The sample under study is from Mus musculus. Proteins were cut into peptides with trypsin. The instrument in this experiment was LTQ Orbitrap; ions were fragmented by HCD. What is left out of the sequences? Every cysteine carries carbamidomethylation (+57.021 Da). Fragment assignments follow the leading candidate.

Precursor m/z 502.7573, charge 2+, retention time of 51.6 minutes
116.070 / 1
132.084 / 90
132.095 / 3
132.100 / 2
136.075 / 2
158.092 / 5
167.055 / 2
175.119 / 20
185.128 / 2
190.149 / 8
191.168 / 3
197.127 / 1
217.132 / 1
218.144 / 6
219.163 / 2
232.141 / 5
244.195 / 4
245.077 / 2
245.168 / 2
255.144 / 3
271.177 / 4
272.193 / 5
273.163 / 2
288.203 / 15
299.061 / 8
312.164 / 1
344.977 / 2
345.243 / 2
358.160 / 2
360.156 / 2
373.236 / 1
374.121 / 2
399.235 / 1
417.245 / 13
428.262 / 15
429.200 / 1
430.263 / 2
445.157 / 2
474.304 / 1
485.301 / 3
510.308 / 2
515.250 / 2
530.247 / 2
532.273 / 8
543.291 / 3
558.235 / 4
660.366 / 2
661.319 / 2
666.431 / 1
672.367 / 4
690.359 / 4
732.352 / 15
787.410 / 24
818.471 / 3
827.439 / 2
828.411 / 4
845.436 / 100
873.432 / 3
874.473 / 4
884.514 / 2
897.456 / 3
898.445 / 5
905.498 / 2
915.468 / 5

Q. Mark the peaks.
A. {"y1 +R": 175.119, "y2 +L": 288.203, "y3 +E": 417.245, "y4 +D": 532.273, "y5 +E": 661.319, "y6 +A": 732.352, "y7 +L": 845.436, "b2 +(me2)-ML": 273.163, "y1-NH3": 158.092, "y2-NH3": 271.177, "y3-H2O": 399.235, "y4-NH3": 515.250, "y7-NH3": 828.411, "a1": 132.084, "a2": 245.168, "internal LA": 185.128, "internal ED": 245.077, "internal DEL": 358.160, "internal EDE": 374.121, "internal LAED": 429.200, "internal AEDE": 445.157}

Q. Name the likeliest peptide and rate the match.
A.
1. (me2)-MLAEDELR (prob. 0.90)